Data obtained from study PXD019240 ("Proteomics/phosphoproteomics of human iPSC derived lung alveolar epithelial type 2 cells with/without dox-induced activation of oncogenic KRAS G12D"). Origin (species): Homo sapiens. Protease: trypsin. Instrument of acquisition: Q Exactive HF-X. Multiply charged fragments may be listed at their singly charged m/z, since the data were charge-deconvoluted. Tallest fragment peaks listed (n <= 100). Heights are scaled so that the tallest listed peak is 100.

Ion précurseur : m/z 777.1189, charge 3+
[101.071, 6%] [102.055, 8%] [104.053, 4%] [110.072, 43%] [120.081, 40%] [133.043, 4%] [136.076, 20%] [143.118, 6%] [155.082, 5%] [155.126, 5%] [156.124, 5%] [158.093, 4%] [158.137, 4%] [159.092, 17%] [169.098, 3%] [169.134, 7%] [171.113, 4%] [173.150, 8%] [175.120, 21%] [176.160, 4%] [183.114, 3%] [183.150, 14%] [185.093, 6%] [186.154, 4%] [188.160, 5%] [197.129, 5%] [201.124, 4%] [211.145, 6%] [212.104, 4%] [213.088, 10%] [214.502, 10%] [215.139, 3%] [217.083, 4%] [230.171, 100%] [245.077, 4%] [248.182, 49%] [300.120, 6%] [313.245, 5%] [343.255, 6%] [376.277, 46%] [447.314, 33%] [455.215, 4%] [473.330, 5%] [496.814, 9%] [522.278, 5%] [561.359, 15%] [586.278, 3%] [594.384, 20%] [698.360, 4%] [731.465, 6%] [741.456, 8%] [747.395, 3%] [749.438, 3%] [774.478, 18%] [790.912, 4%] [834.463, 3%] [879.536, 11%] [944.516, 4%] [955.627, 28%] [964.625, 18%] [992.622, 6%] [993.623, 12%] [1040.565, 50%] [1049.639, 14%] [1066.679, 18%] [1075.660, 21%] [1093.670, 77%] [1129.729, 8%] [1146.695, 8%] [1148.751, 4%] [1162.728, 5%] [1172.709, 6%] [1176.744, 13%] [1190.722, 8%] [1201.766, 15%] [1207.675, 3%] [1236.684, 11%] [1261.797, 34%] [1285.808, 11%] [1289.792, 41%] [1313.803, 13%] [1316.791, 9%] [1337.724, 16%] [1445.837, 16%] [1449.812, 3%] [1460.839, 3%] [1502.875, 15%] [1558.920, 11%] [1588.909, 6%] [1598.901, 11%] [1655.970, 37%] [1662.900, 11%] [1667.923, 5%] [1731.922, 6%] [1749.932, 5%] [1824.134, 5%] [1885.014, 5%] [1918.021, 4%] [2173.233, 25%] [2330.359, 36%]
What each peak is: y1 (376.277), y2 (447.314), y3 (594.384), y4 (741.456), y7 (1040.565), y9 (1236.684), y10 (1337.724), b2 (522.278), b3 (879.536), b4 (992.622), b4²⁺ (496.814), b5 (1093.670), b6 (1190.722), b7 (1289.792), b10 (1588.909), b5-H2O (1075.660), b6-H2O (1172.709), a4 (964.625), a6 (1162.728), a7 (1261.797), int(PDS) (300.120), imm E (102.055), imm F (120.081), imm Y (136.076), tag ion (230.171)
Top candidate: (+229.16)-YEK(+229.16)LTPVPDSFFAK(+229.16)
Estimated confidence: confident, 99%
Modifications: a TMT 6/10/11-plex tag on the N-terminus, a TMT 6/10/11-plex tag on K3 and a TMT 6/10/11-plex tag on K14
Calculated mass: 2328.3338 Da
Error: +0.5 ppm
Share of listed intensity explained: 46%
Backbone bonds with an ion: 10 of 13
Protein's organism: Homo sapiens
Measured neutral mass: 2328.335 Da